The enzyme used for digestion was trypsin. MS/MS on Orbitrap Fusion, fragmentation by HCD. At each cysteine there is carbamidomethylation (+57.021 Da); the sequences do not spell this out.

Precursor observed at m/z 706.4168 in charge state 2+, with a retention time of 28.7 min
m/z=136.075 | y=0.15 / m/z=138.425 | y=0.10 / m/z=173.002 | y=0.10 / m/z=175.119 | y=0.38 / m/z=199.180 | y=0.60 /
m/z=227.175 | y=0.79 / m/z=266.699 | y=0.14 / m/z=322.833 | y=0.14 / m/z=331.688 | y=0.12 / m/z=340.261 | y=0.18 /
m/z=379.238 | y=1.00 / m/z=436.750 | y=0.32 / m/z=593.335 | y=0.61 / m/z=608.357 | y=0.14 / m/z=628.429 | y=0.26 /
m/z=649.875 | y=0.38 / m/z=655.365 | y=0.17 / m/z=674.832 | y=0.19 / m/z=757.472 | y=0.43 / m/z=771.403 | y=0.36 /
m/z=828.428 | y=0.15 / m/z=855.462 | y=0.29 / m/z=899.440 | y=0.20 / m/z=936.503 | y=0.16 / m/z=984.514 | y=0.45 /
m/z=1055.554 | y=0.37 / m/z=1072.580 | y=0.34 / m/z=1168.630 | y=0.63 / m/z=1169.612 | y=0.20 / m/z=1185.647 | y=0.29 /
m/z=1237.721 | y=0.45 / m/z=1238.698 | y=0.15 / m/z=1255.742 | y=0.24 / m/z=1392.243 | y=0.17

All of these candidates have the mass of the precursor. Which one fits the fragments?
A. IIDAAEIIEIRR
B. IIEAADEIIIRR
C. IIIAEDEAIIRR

C.

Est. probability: 99%
Peak annotations:
- y1+, 175.119
- a2+, 199.180
- b2+, 227.175
- b3+, 340.261
- y6++, 379.238
- y7++, 436.750
- y10++, 593.335
- y5+, 628.429
- y11++, 649.875
- b6+, 655.365
- y6+, 757.472
- b8+, 855.462
- y8-NH3+, 984.514
- y9-NH3+, 1055.554
- y9+, 1072.580
- y10-NH3+, 1168.630
- y10+, 1185.647
- b11+, 1237.721